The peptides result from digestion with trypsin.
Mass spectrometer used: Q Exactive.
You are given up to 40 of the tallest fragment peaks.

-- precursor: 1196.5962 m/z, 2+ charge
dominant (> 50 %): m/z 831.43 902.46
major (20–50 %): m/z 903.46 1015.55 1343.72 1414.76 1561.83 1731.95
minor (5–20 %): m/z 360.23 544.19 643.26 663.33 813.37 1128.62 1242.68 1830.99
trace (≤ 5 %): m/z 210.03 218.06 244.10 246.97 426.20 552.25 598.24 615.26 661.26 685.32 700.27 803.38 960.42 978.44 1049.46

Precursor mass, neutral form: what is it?
A neutral mass of 2391.178 Da follows from (m/z − 1.00728) × 2.

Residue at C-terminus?
K = lysine.

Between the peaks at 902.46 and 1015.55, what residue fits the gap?
Difference 113.09, in line with leucine or isoleucine (L/I) (residue mass 113.08).

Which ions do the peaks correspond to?
360.23,y4
663.33,y7 +SSE
831.43,y9 +PA
902.46,y10 +A
1015.55,y11 +I
1128.62,y12 +I
1242.68,y13 +N
1343.72,y14 +T
1414.76,y15 +A
1561.83,y16 +F
1731.95,y18 +GI
1830.99,y19 +V
218.06,b2 +GC[Carbamidomethyl]
661.26,b7
978.44,b10 +GIF
1049.46,b11 +A
544.19,b6-H2O
643.26,b7-H2O
700.27,b8-H2O
960.42,b10-H2O
244.10,int GEG

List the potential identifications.
#1 GC[Carbamidomethyl]GEGTVGIFATNIIAPASSEGGVK - 99%